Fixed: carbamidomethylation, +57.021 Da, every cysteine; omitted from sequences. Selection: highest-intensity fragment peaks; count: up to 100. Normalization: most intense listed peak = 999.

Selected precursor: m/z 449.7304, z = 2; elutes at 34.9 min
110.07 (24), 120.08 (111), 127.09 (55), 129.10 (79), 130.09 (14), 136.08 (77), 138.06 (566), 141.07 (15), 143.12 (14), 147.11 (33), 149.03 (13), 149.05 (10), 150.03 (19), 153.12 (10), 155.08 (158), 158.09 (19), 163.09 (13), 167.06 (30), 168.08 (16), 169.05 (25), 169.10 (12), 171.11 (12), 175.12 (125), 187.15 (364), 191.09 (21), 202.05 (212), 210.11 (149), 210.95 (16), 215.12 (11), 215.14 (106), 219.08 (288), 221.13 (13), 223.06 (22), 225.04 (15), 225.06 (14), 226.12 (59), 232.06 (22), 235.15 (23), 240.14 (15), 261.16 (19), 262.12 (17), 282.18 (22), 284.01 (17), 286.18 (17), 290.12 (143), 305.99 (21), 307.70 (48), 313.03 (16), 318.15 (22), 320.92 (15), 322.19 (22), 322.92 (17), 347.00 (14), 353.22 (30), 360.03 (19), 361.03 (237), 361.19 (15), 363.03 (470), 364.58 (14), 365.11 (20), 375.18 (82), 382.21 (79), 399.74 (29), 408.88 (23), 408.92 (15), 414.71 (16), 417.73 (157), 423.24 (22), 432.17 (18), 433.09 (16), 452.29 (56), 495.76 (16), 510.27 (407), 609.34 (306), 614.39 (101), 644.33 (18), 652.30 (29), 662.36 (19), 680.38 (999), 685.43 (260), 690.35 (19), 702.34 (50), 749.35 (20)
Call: AM[Oxidation]AVSTFR
Probability: 99%
Modifications: oxidation on M2; Monoisotopic mass: 897.4378 Da; Bonds covered: 6 of 7; Species: Homo sapiens; Order not fixed by the main ion series: A1-M2
Identified fragments: Imm-F 120.08, b2-CH4SO 155.08, y1-NH3 158.09, y1 175.12, a2 191.09, b2 219.08, b3-CH4SO 226.12, b3 290.12, int(M[Oxidation]AV) 318.15, y2 322.19, precursor-CH4SO++ 417.73, y3 423.24, y4 510.27, y5 609.34, y6-H2O 662.36, y6 680.38

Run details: The sample under study is from Homo sapiens. Frag. method: HCD.